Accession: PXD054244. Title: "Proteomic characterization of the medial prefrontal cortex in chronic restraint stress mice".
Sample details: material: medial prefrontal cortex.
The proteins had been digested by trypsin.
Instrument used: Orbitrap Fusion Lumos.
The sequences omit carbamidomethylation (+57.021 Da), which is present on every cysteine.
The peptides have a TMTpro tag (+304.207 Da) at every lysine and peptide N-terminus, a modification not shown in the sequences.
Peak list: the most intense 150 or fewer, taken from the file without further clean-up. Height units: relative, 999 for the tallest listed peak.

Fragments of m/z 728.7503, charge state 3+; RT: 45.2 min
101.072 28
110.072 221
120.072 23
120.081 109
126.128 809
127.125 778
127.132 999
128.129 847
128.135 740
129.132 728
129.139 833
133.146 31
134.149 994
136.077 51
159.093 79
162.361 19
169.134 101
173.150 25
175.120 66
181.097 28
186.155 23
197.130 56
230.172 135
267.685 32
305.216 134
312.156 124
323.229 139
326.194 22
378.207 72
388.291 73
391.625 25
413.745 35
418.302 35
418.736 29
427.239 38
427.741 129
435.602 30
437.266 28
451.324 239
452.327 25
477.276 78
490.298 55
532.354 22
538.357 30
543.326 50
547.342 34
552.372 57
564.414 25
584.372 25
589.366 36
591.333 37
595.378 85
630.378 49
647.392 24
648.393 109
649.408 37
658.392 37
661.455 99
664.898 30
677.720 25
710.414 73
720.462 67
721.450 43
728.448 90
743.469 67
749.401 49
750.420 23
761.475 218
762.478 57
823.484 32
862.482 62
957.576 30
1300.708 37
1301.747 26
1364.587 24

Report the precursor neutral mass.
By the relation M = (m/z − 1.00728) × 3, M is 2183.229 Da.

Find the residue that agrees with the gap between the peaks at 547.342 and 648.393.
The residue mass of threonine (T) is 101.048, which matches the gap of 101.051.

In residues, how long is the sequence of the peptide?
It contains 15 residues.

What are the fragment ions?
126.128 = tag reporter, 127.125 = tag reporter, 127.132 = tag reporter, 128.129 = tag reporter, 128.135 = tag reporter, 129.132 = tag reporter, 129.139 = tag reporter, 133.146 = tag reporter, 134.149 = tag reporter, 305.216 = cleaved tag, 312.156 = int(PVD), 451.324 = y1, 452.327 = y1 iso1, 538.357 = y2, 547.342 = b2, 595.378 = y3, 630.378 = b3-H2O, 648.393 = b3, 710.414 = y4, 743.469 = b4-H2O, 761.475 = b4, 762.478 = b4 iso1, 823.484 = y5, 957.576 = b6

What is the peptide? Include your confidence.
ELTLPVDSTTLDGSK [0.99]

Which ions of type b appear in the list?
b2, b3, b4 and b6.

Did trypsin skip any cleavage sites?
Zero missed sites.

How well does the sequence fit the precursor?
The error is +5.0 ppm, given a calculated m/z of 728.7467.

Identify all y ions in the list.
y1, y2, y3, y4 and y5.